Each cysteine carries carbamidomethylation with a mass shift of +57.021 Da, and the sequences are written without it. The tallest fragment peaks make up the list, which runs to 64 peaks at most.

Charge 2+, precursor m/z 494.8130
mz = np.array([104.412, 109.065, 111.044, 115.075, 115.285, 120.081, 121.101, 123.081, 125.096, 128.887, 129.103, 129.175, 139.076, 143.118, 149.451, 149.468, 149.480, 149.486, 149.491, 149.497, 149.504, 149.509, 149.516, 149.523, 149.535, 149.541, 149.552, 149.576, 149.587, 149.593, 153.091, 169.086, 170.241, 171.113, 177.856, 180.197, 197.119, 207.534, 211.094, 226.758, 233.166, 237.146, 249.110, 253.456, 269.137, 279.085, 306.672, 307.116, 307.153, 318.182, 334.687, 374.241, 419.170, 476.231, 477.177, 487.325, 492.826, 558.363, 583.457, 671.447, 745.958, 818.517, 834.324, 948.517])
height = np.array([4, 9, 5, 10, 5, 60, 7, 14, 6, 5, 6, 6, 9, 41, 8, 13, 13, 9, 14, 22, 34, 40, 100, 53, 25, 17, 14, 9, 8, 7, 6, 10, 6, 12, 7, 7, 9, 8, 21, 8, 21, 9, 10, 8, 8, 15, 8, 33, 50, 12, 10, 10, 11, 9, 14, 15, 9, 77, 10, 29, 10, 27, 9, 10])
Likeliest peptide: GLFIAIGGIK (99%)
Modifications: none
Chemical formula: C48H81N11O11
Precursor mass error: -0.3 ppm
Explained intensity: 26%
Bonds covered: 5 of 9
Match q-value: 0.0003
Source protein: Uncharacterized protein (PBANKA_1331300, A0A509AQ36)
Species: Plasmodium berghei
Order not fixed by the main ion series: G1-L2, G7-K10
Labelled peaks:
| m/z | ion |
|---|---|
| 558.36 | y6 |
| 120.08 | imm F |
| 143.12 | a2 |
| 671.45 | y7 |
| 818.52 | y8 |
| 487.33 | y5 |
| 171.11 | b2 |
| 318.18 | b3 |
| 374.24 | y4 |
| 129.10 | y1-H2O |

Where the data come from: Sample organism: Plasmodium berghei ANKA. Digested with trypsin. The peptides were measured on Orbitrap Fusion Lumos.